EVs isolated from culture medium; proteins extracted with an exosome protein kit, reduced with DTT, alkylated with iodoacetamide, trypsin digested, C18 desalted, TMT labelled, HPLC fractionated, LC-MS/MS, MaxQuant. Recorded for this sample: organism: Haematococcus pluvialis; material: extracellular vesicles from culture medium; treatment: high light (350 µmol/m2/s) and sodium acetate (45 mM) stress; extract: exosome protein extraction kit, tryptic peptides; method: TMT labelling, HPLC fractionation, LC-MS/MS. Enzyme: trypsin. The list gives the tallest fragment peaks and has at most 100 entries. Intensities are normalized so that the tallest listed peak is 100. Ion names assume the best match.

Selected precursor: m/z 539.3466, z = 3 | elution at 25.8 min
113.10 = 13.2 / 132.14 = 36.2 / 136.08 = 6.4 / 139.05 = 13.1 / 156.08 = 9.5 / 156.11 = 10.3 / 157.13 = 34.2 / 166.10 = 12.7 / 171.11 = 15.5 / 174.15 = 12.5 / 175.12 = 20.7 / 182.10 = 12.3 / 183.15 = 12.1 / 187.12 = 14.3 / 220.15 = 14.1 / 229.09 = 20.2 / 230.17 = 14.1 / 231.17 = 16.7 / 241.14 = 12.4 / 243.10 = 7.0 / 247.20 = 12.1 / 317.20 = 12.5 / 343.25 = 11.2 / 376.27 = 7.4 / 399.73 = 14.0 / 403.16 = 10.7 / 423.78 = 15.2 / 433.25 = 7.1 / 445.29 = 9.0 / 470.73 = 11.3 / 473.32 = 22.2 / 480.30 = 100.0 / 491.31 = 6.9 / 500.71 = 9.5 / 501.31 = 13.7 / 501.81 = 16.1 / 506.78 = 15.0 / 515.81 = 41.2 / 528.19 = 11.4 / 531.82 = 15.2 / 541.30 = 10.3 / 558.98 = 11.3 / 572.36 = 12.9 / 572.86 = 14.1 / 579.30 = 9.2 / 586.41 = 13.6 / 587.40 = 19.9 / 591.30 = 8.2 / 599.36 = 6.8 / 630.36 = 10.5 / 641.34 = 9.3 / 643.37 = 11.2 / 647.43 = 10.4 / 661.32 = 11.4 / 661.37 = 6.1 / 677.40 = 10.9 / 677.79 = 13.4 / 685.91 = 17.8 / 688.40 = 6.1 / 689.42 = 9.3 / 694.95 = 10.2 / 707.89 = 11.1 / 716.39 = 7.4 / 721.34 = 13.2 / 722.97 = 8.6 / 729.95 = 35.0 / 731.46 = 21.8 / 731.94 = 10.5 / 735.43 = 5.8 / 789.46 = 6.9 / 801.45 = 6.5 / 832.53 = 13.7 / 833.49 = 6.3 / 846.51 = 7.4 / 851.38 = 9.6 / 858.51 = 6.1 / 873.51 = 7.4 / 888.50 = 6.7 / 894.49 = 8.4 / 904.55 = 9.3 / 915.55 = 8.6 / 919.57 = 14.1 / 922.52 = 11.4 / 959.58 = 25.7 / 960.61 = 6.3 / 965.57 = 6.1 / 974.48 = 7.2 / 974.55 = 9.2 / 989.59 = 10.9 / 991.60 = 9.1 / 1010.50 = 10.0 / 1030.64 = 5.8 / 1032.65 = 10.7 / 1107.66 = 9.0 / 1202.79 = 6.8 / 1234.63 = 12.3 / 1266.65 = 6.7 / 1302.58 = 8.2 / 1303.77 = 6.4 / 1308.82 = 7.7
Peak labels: 376.27: y1 | 473.32: y2 | 586.41: y3 | 873.51: y6 | 959.58: b5 | 480.30: b5++ | 515.81: b6++ | 572.36: b7++ | 572.86: b7++ 13C
Candidate: (tmt)-K(tmt)VGTDAIPK(tmt)
Confidence: 95%
Mods: a TMT 6/10/11-plex tag on the N-terminus, a TMT 6/10/11-plex tag on K1 and a TMT 6/10/11-plex tag on K9; Error: -6.0 ppm; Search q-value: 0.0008